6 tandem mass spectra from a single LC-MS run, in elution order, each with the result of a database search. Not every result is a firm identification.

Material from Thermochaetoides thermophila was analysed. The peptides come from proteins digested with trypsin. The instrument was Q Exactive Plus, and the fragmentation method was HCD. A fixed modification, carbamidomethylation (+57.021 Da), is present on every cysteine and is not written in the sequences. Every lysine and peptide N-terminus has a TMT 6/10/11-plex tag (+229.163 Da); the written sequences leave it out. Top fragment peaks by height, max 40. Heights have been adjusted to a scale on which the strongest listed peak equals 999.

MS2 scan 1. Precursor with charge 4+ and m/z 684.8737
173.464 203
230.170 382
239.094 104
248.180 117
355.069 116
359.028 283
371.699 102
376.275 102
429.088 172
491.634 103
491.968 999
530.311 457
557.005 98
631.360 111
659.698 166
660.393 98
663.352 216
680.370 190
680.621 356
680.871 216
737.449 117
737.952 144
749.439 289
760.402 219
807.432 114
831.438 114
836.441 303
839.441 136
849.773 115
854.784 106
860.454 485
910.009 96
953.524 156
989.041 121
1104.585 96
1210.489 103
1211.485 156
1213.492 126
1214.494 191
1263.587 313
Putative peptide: no reliable match

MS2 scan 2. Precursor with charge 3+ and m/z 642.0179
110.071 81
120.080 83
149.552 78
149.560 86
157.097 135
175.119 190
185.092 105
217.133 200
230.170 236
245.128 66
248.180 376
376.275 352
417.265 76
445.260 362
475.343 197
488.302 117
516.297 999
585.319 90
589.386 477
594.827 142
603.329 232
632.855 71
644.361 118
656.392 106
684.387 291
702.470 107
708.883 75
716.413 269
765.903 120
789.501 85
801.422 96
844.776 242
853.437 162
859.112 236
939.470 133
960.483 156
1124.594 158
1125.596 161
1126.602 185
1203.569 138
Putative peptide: SQASLEDSSSINVK picked at isotope +1 [99%]
Theoretical neutral mass: 1922.0362 Da
Intensity explained: 51%
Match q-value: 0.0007
Protein's organism: Chaetomium thermophilum
Ions assigned: intact tag 230.170; y1 376.275; a2 417.265; b2 445.260; y2 475.343; a3 488.302; b3 516.297; b4-H2O 585.319; y3 589.386; b4 603.329; y4 702.470; b5 716.413; y5 789.501; b7 960.483; b10-H2O 1203.569

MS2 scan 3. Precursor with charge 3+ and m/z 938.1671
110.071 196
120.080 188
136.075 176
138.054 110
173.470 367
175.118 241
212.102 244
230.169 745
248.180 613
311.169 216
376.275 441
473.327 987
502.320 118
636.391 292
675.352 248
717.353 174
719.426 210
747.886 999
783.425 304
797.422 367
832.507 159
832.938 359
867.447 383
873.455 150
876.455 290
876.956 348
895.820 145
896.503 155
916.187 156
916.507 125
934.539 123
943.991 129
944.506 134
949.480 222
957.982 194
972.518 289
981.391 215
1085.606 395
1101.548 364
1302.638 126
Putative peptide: KYGPVSECDVASYIM[+15.9949]YPK picked at isotope +2 [99%]
Theoretical neutral mass: 2809.4639 Da
Intensity explained: 58%
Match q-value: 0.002
Protein's organism: Chaetomium thermophilum
Ions assigned: imm. Y 136.075; intact tag 230.169; y1 376.275; y2 473.327; b5++ 502.320; y3 636.391; y4-CH4SO 719.426; b9++ 747.886; y4 783.425; b10++ 797.422; y5-CH4SO 832.507; b11++ 832.938; b12-H2O++ 867.447; b12++ 876.455; b12++ isotope 876.956; y5 896.503; b13-NH3++ 949.480; b13++ 957.982

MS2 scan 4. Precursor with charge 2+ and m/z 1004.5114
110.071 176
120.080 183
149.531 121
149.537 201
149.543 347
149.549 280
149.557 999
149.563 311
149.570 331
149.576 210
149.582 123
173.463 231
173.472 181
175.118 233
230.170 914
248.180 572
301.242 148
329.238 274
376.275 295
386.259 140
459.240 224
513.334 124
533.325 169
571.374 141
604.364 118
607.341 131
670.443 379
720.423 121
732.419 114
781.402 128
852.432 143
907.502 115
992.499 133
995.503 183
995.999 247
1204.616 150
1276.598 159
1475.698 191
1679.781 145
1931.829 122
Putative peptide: VGFAQGGVEELGEMAQR picked at isotope +1 [80%] / VGFAQGGVEELGEMAQ[+0.9840]R [10%]
Protein's organism: Chaetomium thermophilum
Ions assigned for the first candidate: imm. F 120.080; y1 175.118; intact tag 230.170; a1 301.242; b1 329.238; b2 386.259; b3 533.325; b4 604.364; b5 732.419; precursor-NH3++ 995.503; precursor-NH3++ isotope 995.999

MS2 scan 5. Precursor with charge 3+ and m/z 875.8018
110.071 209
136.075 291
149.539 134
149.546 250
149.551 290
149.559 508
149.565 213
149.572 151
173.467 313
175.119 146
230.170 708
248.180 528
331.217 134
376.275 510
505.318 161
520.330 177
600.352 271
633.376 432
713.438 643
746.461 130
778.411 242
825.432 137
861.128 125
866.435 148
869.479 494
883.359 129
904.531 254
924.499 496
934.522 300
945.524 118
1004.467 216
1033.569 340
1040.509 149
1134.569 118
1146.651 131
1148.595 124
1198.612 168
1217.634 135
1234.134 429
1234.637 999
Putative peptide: LDLM[+15.9949]AHFYPQDLPTSICK picked at isotope +2 [20%] / HPLVSLGDGKQYTYGTAGFR [15%]
Ions assigned for the first candidate: imm. H 110.071; imm. Y 136.075; intact tag 230.170; y1 376.275; y6 934.522

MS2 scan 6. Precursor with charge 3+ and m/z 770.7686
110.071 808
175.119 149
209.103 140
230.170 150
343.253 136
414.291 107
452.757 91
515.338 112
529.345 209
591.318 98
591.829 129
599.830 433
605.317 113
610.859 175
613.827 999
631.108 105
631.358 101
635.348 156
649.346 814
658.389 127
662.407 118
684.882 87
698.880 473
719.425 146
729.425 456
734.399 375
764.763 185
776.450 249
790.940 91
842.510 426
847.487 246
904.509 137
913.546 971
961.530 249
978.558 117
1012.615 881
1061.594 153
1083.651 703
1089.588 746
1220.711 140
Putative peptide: LATFGGAGGQHAVAIAEALGIR picked at isotope +1 [99%]
Theoretical neutral mass: 2308.2855 Da
Intensity explained: 89%
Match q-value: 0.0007
Protein's organism: Chaetomium thermophilum
Ions assigned: imm. H 110.071; y1 175.119; int. HA 209.103; intact tag 230.170; b1 343.253; b2 414.291; b3 515.338; y5 529.345; b11-NH3++ 605.317; y12++ 610.859; b11++ 613.827; b12++ 649.346; y6 658.389; b4 662.407; b13++ 698.880; b5 719.425; y7 729.425; b14++ 734.399; precursor-NH3+++ 764.763; b6 776.450; b15++ 790.940; y8 842.510; b7 847.487; b8 904.509; y9 913.546; b9 961.530; y10 1012.615; a10 1061.594; y11 1083.651; b10 1089.588; y12 1220.711